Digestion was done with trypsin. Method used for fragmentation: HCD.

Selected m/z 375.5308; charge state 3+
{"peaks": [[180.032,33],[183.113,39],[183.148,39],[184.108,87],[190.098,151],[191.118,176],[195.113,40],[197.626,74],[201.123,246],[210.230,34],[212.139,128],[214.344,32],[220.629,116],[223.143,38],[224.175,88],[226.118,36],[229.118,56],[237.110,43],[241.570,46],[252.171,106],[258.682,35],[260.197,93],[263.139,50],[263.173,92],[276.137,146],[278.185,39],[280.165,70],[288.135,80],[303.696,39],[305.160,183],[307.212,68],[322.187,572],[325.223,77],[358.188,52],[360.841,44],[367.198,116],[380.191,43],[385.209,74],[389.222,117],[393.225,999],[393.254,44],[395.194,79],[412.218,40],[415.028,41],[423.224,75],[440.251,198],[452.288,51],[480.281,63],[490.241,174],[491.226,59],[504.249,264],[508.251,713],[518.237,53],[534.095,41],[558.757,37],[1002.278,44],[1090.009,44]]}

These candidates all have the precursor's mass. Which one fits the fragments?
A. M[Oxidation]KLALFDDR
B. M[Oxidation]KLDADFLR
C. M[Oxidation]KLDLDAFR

M[Oxidation]KLDLDAFR, candidate C. Number of matched b and y ions: 3 for A, 4 for B and 7 for C.

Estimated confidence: 99%
Peak assignments: {"393.225": "y3+", "508.251": "y4+", "322.187": "y2+", "504.249": "b4+", "201.123": "LD-CO internal", "440.251": "b4-CH4SO+", "305.160": "y2-NH3+", "490.241": "y4-H2O+", "276.137": "b2+", "212.139": "b2-CH4SO+", "389.222": "b3+", "325.223": "b3-CH4SO+", "491.226": "y4-NH3+", "229.118": "LD internal", "195.113": "b3++"}